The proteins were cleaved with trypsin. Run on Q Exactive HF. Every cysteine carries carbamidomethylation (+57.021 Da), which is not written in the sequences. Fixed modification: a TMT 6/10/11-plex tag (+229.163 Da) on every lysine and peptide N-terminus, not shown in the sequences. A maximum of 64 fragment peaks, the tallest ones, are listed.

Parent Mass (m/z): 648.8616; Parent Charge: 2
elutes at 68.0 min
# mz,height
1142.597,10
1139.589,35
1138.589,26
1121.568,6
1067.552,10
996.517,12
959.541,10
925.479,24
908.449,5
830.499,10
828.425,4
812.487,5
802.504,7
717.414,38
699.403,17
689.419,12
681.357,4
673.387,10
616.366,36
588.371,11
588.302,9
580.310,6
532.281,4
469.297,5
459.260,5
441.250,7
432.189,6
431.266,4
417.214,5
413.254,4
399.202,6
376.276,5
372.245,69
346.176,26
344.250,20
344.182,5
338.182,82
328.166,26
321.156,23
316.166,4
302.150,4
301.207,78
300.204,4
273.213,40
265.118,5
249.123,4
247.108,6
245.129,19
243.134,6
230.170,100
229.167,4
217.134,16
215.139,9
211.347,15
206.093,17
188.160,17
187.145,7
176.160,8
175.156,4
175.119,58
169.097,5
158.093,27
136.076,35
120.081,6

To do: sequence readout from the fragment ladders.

The neutral mass calculated from the precursor m/z 648.8616 and charge 2+ is 1295.709 Da.

y ions read from the C-terminal end; the starting point is water plus a proton (19.018):
y1 175.119: +156.101 = R
y2 338.182: +163.063 = Y
y4 580.310: +242.128 = a gap that could be E + L/I
y5 681.357: +101.047 = T
y6 828.425: +147.068 = F
y7 925.479: +97.054 = P
y8 996.517: +71.038 = A
From the last y ion up to MH+: 300.20 = A with the terminal +229.16

Beginning at a proton (1.007), read the b ions from the N-terminus:
b1 301.207: +300.200 = A with the terminal +229.16
b2 372.245: +71.038 = A
b3 469.297: +97.052 = P
b4 616.366: +147.069 = F
b5 717.414: +101.048 = T
b6 830.499: +113.085 = L/I
b7 959.541: +129.042 = E
What is left from the last b ion to MH+ less water: 319.16 = a gap that could be R + Y

Record: peptide AAPFTLEYR, matched; mass 1295.708 Da, calculated. The mass differences alone cannot distinguish L from I.

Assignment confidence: high
Annotation: 230.170: tag ion; 338.182: y(2); 301.207: b(1); 372.245: b(2); 175.119: y(1); 273.213: a(1); 717.414: b(5); 616.366: b(4); 136.076: immonium Y; 158.093: y(1)-NH3; 346.176: int PFT; 328.166: int PFT-H2O; 925.479: y(7); 321.156: y(2)-NH3; 344.250: a(2); 245.129: int PF; 699.403: b(5)-H2O; 217.134: int PF-CO; 996.517: y(8); 689.419: a(5); 588.371: a(4); 959.541: b(7); 830.499: b(6); 588.302: int PFTLE; 215.139: int TL; 187.145: int TL-CO; 802.504: a(6); 120.081: immonium F; 243.134: int LE; 580.310: y(4); 469.297: b(3); 344.182: int TLE; 417.214: int APFT; 169.097: int AP; 459.260: int PFTL; 908.449: y(7)-NH3; 812.487: b(6)-H2O; 249.123: int FT; 828.425: y(6); 681.357: y(5); 316.166: int APF